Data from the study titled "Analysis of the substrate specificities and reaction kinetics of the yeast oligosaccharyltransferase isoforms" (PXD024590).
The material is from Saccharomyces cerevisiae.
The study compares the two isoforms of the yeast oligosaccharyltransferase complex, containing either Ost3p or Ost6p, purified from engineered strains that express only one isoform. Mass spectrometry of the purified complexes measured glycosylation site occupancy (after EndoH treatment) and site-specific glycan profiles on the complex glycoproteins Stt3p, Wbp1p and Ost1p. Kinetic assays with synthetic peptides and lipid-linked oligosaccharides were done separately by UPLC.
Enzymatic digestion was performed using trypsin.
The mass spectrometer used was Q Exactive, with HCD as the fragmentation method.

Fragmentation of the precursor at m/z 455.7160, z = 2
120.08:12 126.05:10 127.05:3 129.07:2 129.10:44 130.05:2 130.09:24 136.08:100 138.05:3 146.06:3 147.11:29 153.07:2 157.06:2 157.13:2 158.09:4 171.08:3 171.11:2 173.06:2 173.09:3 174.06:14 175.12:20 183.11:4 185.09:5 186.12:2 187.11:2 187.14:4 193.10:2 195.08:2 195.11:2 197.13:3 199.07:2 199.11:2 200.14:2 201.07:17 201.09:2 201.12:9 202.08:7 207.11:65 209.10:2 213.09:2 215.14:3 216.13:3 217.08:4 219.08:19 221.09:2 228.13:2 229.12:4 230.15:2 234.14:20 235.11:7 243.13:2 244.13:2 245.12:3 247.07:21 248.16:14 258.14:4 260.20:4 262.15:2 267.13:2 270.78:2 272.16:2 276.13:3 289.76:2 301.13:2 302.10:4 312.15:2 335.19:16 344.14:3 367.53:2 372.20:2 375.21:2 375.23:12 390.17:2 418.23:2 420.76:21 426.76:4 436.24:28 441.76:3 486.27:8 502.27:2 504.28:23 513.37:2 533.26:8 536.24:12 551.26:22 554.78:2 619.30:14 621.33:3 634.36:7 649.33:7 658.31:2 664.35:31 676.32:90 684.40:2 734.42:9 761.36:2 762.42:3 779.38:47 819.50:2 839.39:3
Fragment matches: 136.08 is imm(Y), 158.09 is y1-NH3, 175.12 is y1, 207.11 is a2, 235.11 is b2, 244.13 is y4-NH3++, 245.12 is y2-NH3, 262.15 is y2, 302.10 is GDE internal, 375.23 is y3, 486.27 is y4-H2O, 504.28 is y4, 619.30 is y5, 658.31 is y6-H2O, 676.32 is y6, 839.39 is y7
Rank 1: AYGDEISR
Estimated confidence: 0.99
Modified residues: none
Theoretical neutral mass: 909.4192 Da
Intensity explained: 38%
Bond coverage: 7 of 7
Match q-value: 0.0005
From protein: Ectonucleotide pyrophosphatase/phosphodiesterase 2 (NPP2, P39997)
Location: 370-377
Taxon: Saccharomyces cerevisiae
Precursor neutral mass: 909.417 Da